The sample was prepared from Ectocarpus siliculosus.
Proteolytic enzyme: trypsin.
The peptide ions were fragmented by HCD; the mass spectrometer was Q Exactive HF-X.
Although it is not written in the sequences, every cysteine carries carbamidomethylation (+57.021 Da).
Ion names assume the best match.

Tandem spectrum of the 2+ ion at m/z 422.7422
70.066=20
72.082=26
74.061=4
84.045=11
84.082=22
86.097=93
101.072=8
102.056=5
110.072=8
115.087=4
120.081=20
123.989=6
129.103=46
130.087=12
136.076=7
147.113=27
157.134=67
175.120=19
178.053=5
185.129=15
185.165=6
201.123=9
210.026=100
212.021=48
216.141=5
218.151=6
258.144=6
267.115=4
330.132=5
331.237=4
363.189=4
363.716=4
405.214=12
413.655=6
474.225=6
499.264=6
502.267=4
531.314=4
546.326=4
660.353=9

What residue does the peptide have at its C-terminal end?
That is lysine (K).

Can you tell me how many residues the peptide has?
The peptide has 8 residues.

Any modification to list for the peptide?
Nope.

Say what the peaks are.
147.113 y1 +K
218.151 y2 +A
331.237 y3 +L
531.314 y5 +AE
660.353 y6 +E
185.129 b2 +AI
129.103 y1-H2O
130.087 y1-NH3
201.123 y2-NH3
157.134 a2
330.132 internal EAE
84.045 immonium E-H2O
84.082 immonium K-NH3
86.097 immonium L/I
102.056 immonium E

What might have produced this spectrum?
1. AIEAELAK - fairly high
2. ALEAELAK - very low
Leucine and isoleucine cannot be told apart here.

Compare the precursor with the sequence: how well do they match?
Since the calculated m/z is 422.7424, the error works out to -0.4 ppm.

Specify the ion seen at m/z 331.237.
The ion y3 gives the peak at m/z 331.237; it corresponds to the last 3 residues (LAK), charge 1+.